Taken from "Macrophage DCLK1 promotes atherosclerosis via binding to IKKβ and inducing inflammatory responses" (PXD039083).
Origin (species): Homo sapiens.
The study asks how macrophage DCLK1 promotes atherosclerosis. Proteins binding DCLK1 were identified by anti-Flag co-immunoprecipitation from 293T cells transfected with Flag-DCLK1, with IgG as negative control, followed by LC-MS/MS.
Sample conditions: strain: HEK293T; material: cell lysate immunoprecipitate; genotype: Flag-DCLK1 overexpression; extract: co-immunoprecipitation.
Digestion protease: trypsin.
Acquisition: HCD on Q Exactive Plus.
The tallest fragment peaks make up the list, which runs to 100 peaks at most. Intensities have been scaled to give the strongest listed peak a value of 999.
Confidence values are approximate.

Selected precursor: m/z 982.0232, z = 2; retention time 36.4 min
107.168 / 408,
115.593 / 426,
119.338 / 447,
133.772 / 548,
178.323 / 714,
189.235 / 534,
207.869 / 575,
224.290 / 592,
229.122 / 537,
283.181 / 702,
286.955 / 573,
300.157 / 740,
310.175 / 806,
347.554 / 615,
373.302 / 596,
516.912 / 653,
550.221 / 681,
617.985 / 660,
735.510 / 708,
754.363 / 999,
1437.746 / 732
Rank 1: IDALNENKVLVLDTDYK [90%]
Modified residues: none
Chemical formula: C87H143N21O30
Mass error: +0.4 ppm
Share of listed intensity explained: 23%
Organism: Bos taurus
Order not shown by the fragments: I1-D2, L4-V11, L12-D15, Y16-K17
Fragment assignments: 754.36 = y6, 310.18 = y2, 300.16 = b3, 229.12 = b2